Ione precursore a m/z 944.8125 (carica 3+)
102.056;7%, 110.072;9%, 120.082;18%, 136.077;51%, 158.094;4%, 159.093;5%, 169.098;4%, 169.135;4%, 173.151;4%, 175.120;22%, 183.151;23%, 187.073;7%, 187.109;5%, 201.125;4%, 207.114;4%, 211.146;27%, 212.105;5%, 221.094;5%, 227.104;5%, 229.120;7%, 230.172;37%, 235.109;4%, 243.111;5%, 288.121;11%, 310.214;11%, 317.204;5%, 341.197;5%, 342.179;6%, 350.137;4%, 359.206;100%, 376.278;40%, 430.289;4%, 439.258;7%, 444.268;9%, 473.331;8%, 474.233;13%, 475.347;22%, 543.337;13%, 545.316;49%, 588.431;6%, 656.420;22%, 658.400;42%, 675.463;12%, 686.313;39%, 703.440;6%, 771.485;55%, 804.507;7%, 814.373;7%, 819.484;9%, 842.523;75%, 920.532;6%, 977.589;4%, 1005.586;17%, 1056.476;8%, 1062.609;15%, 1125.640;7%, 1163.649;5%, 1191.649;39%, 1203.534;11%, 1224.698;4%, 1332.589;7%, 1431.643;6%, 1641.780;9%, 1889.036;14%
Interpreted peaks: y1 +R at 175.12, y3 +PS at 359.21, y4 +D at 474.23, y6 +PD at 686.31, y7 +Q at 814.37, y9 +NQ at 1056.48, y10 +F at 1203.53, y11 +E at 1332.59, b1 +[+229.1629]-S at 317.20, b2 +I at 430.29, b3 +D at 545.32, b4 +I at 658.40, b5 +L at 771.49, b6 +A at 842.52, b7 +Y at 1005.59, b8 +G at 1062.61, b9 +E at 1191.65, y1-NH3 at 158.09, y3-H2O at 341.20, y3-NH3 at 342.18, a7 at 977.59, internal PL-CO at 183.15, internal GE at 187.07, internal ID-CO at 201.13, internal AY-CO at 207.11, internal PL at 211.15, internal YG at 221.09, internal EP at 227.10, internal ID at 229.12, internal AY at 235.11, internal NQ at 243.11, internal PLV at 310.21, internal YGE at 350.14, internal EPLV at 439.26, imm. E at 102.06, imm. F at 120.08, imm. Y at 136.08, tag ion at 230.17
Likeliest peptide: [+229.1629]-SIDILAYGEPLVEFNQQPDDPSR (almost certain, 99%)
Chemical formula: C123[13C]4H195N30[15N]O42
Monoisotopic mass: 2831.4180 Da
Share of listed intensity explained: 75%
Bond coverage: 17 of 22
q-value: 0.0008
Organism: Cupriavidus necator
Order not shown by the fragments: P10-V12, N15-Q16, P18-D19, P21-S22

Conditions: Sample: Cupriavidus necator H16. Recorded for this sample: strain: H16; material: cells. Protease used: trypsin. Instrument used: Q Exactive. Peaks come from MaxQuant's processed lists, in which most multiply charged fragments are given as 1+.